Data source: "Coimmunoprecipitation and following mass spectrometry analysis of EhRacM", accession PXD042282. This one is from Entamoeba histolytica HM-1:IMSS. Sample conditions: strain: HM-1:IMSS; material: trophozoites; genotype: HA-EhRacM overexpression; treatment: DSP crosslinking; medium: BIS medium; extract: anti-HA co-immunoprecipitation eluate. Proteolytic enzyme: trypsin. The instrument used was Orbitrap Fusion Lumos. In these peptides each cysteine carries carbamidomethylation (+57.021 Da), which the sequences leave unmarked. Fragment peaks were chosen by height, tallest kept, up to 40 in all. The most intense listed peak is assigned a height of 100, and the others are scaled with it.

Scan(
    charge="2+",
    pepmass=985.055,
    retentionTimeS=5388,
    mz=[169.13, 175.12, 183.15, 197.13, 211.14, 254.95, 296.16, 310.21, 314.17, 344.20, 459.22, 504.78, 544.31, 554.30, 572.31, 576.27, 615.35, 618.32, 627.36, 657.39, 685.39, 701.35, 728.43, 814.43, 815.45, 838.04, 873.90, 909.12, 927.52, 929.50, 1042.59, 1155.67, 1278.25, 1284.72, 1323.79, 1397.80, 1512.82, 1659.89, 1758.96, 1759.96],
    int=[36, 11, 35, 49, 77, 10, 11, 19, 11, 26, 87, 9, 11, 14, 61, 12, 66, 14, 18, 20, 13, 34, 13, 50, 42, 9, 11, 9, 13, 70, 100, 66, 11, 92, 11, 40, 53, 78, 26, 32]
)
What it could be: {"IPVFDIEIINSLPETLR": "very strong, 99%"}
Calculated mass: 1968.0932 Da; Bond coverage: 12 of 16; From protein: Uncharacterized protein (EHI_035430, C4LXX4); Location: 875-891; Protein's organism: Entamoeba histolytica; Neutral mass: 1968.095 Da
Matched peaks: 169.13 [internal-PV-CO], 175.12 [y1], 183.15 [a2], 197.13 [internal-PV], 211.14 [b2], 310.21 [b3], 344.20 [internal-PVF], 459.22 [internal-PVFD], 544.31 [a5], 554.30 [b5-H2O], 572.31 [b5], 615.35 [y5], 657.39 [a6], 685.39 [b6], 701.35 [internal-PVFDIE], 728.43 [y6], 814.43 [b7], 815.45 [y7], 927.52 [b8], 929.50 [y8], 1042.59 [y9], 1155.67 [y10], 1284.72 [y11], 1397.80 [y12], 1512.82 [y13], 1659.89 [y14], 1758.96 [y15], 1759.96 [y15 M+1]